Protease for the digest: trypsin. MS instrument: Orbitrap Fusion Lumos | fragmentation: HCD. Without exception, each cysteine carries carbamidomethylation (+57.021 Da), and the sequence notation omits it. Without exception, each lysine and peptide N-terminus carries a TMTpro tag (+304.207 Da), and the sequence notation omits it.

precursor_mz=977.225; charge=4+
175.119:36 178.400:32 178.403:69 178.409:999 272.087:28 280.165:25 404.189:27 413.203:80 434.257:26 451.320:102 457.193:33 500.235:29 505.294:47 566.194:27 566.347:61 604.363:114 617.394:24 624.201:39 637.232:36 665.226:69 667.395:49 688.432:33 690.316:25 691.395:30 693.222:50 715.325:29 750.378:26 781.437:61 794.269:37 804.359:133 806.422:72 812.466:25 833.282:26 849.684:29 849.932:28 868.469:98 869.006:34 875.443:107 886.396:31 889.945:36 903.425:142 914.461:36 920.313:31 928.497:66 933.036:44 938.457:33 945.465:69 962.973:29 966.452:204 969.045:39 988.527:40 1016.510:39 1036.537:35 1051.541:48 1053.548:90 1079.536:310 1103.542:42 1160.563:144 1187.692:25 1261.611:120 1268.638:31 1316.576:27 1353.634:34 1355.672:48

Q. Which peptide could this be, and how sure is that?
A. EAVSDCIPSLDSSQSTPTEELSSQGQSNTDK
ID confidence: 99%

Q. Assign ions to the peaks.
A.
  451.320 y1 +K
  566.347 y2 +D
  667.395 y3 +T
  781.437 y4 +N
  868.469 y5 +S
  1053.548 y7 +GQ
  1268.638 y9 +SQ
  1355.672 y10 +S
  962.973 y15++
  434.257 b1 +E
  505.294 b2 +A
  604.363 b3 +V
  691.395 b4 +S
  806.422 b5 +D
  966.452 b6 +C
  1079.536 b7 +I
  938.457 a6
  1051.541 a7
  413.203 int. PSLD
  457.193 int. PTEE
  500.235 int. PSLDS

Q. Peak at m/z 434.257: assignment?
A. The peak at m/z 434.257 belongs to b1, i.e. the first residue (E), charge 1+.